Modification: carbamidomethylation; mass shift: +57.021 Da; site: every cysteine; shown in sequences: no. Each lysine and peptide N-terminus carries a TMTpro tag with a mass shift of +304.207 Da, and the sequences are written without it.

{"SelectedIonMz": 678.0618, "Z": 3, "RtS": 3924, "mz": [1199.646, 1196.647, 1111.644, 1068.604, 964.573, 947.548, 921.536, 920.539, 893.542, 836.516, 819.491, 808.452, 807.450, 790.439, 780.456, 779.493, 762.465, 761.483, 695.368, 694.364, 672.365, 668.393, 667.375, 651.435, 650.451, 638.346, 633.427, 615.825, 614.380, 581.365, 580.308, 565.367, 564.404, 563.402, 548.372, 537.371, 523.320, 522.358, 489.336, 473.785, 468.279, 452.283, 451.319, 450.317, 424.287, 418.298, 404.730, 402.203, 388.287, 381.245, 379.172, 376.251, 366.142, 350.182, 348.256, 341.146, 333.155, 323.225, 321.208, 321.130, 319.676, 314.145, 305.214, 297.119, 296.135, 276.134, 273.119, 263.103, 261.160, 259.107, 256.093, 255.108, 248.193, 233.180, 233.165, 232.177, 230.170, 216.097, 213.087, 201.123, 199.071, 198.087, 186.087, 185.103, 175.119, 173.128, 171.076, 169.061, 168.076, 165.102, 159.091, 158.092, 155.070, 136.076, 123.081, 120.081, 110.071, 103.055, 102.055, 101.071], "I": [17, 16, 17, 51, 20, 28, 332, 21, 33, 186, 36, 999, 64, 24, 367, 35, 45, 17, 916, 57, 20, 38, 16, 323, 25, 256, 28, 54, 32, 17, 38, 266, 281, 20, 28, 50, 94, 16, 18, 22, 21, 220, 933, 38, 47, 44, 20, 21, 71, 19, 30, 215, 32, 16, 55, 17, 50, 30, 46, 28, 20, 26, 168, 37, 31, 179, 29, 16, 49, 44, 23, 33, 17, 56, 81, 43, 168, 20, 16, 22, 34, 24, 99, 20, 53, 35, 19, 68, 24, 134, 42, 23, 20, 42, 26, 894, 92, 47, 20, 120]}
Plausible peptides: {"AFDGIIFQGQSLK": "99%"}
Molecular formula: C82[13C]14H152N18[15N]4O25 | Calculated mass: 2031.1650 Da | Explained intensity: 74% | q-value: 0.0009 | Protein's organism: Homo sapiens | Cleavage: one end was not made by the enzyme | Order taken from the database: none
Peaks accounted for: 101.07 imm Q, 120.08 imm F, 158.09 int. QG-CO, 173.13 int. SL-CO, 186.09 int. QG, 198.09 int. QS-H2O, 201.12 int. SL, 216.10 int. QS, 233.17 int. IF-CO, 255.11 int. GQS-H2O, 261.16 int. IF, 263.10 int. FD, 273.12 int. GQS, 276.13 int. FQ, 305.21 cleaved tag, 314.15 int. QGQ, 333.16 int. FQG, 348.26 a_1, 376.25 b_1, 381.25 y_4-H2O++, 451.32 y_1, 473.79 y_6-H2O++, 523.32 b_2, 564.40 y_2, 633.43 y_3-H2O, 638.35 b_3, 651.44 y_3, 667.38 a_4, 695.37 b_4, 761.48 y_4-H2O, 762.47 y_4-NH3, 779.49 y_4, 780.46 a_5, 790.44 b_5-H2O, 808.45 b_5, 819.49 y_5-NH3, 836.52 y_5, 893.54 a_6, 921.54 b_6, 947.55 y_6-NH3, 964.57 y_6, 1068.60 b_7, 1111.64 y_7

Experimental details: The sample material stems from Homo sapiens. Experimental condition: strain: PC3; fraction: 18. The protease here was trypsin. Spectra from Q Exactive, fragmentation method HCD.